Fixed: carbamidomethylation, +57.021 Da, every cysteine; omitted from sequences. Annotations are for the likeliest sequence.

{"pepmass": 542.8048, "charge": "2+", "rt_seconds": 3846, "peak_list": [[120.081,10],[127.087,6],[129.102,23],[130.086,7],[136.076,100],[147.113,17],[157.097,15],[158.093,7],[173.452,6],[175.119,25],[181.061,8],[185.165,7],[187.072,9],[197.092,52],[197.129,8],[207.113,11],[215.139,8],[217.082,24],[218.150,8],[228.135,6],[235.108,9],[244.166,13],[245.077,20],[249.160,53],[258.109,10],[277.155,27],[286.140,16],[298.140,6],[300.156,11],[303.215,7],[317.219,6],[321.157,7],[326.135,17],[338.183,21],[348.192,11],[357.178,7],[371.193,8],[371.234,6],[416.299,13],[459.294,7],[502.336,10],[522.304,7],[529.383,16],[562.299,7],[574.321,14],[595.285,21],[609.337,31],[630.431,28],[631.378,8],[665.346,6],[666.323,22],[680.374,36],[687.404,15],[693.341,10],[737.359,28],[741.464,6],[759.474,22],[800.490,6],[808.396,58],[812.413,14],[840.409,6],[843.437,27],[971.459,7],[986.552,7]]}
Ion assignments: 147.113 -> y1, 303.215 -> y2, 416.299 -> y3, 529.383 -> y4, 630.431 -> y5, 759.474 -> y6, 197.092 -> b2, 326.135 -> b3, 129.102 -> y1-18, 130.086 -> y1-17, 741.464 -> y6-18, 371.234 -> y6-18^2+, 298.140 -> a3
Match: VN(-17.03)EETLLRK
Confidence in the match: leaning, 75%
Runners-up: none

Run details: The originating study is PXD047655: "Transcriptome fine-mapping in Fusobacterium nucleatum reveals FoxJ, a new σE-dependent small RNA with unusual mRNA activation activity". The sample comes from Fusobacterium nucleatum subsp. nucleatum ATCC 23726. Sample details: strain: ATCC 23726; material: cells; genome: NZ_CP028109.1. Protease: trypsin. Mass spectrometer: Orbitrap Fusion. Fragmentation method: HCD.